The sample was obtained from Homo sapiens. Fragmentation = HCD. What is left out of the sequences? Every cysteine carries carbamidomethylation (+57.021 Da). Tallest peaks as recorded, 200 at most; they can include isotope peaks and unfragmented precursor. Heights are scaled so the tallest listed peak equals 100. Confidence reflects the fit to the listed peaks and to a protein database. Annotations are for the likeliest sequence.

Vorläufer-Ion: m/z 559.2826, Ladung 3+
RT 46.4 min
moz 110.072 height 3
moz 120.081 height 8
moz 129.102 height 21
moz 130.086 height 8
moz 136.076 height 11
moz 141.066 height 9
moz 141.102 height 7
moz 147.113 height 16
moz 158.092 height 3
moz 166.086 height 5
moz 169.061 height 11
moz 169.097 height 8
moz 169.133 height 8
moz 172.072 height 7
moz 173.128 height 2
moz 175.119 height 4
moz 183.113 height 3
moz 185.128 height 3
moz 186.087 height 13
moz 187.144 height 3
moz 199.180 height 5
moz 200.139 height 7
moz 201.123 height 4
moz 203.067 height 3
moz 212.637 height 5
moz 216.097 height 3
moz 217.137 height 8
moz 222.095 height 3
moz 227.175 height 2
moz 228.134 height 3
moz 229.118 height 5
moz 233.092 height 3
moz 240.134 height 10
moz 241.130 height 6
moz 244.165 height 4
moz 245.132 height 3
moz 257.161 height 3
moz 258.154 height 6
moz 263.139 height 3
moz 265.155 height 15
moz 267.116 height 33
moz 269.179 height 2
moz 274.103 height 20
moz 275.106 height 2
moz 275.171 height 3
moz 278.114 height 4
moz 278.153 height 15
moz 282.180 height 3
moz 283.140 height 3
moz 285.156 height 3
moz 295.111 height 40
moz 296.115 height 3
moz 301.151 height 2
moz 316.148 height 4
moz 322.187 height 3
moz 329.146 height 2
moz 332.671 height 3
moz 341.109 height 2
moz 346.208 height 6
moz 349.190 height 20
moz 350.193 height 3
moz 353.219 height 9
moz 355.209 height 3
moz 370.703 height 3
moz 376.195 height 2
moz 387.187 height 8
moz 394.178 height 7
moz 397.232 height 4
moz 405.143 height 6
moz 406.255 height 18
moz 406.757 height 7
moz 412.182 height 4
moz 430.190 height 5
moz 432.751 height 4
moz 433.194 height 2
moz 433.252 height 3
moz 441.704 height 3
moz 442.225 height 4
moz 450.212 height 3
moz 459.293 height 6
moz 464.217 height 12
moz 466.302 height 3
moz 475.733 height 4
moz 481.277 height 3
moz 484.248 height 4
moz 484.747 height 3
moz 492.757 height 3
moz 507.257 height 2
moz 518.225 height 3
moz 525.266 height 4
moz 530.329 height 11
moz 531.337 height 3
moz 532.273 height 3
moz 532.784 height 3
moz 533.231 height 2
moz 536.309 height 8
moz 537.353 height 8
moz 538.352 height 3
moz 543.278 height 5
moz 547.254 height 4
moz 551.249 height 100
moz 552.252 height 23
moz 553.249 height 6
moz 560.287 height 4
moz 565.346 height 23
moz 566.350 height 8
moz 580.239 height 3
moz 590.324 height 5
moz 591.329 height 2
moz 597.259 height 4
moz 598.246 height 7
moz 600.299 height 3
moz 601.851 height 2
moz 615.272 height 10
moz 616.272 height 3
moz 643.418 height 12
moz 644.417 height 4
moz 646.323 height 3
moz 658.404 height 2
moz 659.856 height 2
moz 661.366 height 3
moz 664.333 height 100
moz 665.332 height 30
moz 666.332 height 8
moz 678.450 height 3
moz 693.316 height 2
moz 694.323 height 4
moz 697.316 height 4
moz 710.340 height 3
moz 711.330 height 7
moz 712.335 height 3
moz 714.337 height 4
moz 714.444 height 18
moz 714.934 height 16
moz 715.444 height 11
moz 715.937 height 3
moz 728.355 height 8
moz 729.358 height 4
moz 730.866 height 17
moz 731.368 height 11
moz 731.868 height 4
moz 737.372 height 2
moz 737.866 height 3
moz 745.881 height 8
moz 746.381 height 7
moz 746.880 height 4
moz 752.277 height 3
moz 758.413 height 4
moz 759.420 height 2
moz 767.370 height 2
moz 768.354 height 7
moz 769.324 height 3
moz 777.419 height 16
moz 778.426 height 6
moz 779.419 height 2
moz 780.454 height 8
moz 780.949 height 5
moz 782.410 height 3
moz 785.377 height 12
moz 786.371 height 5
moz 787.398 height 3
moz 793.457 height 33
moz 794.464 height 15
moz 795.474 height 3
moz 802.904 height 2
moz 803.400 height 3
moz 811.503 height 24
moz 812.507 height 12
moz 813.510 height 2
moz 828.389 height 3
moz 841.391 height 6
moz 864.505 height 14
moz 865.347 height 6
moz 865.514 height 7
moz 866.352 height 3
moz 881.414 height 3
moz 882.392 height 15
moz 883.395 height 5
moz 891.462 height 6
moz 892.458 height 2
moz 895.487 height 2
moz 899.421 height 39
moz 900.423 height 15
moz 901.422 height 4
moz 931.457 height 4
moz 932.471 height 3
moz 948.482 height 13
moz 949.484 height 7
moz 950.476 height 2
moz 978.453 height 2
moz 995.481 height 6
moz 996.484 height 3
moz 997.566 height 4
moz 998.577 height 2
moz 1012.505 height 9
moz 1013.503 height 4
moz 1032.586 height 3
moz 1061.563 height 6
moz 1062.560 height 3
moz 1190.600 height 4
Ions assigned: y(1)+ +K at 147.113 | y(2)+ +M at 278.153 | y(3)+ +A at 349.190 | y(4)+ +D at 464.217 | y(5)+ +S at 551.249 | y(6)+ +I at 664.333 | y(6)++ at 332.671 | y(7)+ +I at 777.419 | y(8)+ +N at 891.462 | y(9)+ +G at 948.482 | y(10)+ +I at 1061.563 | y(11)+ +E at 1190.600 | y(12)++ +K at 659.856 | y(14)++ +GD at 745.881 | y(15)++ +N at 802.904 | b(2)+ +AN at 186.087 | b(6)+ at 615.272 | b(7)+ +I at 728.355 | b(8)+ +G at 785.377 | b(9)+ +N at 899.421 | b(9)++ at 450.212 | b(10)+ +I at 1012.505 | y(1)-H2O+ at 129.102 | y(1)-NH3+ at 130.086 | y(6)-H2O+ at 646.323 | y(9)-NH3+ at 931.457 | y(14)-NH3++ at 737.372 | b(2)-NH3+ at 169.061 | b(4)-NH3+ at 341.109 | b(6)-H2O+ at 597.259 | b(6)-NH3+ at 598.246 | b(7)-H2O+ at 710.340 | b(7)-NH3+ at 711.330 | b(8)-H2O+ at 767.370 | b(8)-NH3+ at 768.354 | b(9)-H2O+ at 881.414 | b(9)-NH3+ at 882.392 | b(9)-NH3++ at 441.704 | b(10)-NH3+ at 995.481 | a(2)+ at 158.092 | internal NG at 172.072 | internal IS-CO at 173.128 | internal IS-H2O at 183.113 | internal II-CO at 199.180 | internal NI-CO at 200.139 | internal IS at 201.123 | internal SD at 203.067 | internal II at 227.175 | internal NI at 228.134 | internal SDA at 274.103 | internal IGN at 285.156 | internal GDK at 301.151 | internal ISD at 316.148 | internal ISDA at 387.187 | internal SDAM at 405.143 | internal GDKE at 430.190 | internal SDA iso1 at 275.106 | y(3)+ iso1 at 350.193 | y(5)+ iso1 at 552.252 | b(6)+ iso1 at 616.272 | y(6)+ iso1 at 665.332 | y(6)+ iso2 at 666.332 | b(7)-NH3+ iso1 at 712.335 | b(7)+ iso1 at 729.358 | y(14)++ iso1 at 746.381 | y(14)++ iso2 at 746.880 | y(7)+ iso1 at 778.426 | y(15)++ iso1 at 803.400 | b(9)-NH3+ iso1 at 883.395 | y(8)+ iso1 at 892.458 | b(9)+ iso1 at 900.423 | b(9)+ iso2 at 901.422 | y(9)+ iso1 at 949.484 | b(10)-NH3+ iso1 at 996.484 | b(10)+ iso1 at 1013.503 | y(10)+ iso1 at 1062.560
Call: ANGDKEIGNIISDAMK, secure
Theoretical neutral mass: 1674.8247 Da | Error: +0.8 ppm | Organism: Homo sapiens | Precursor neutral mass: 1674.826 Da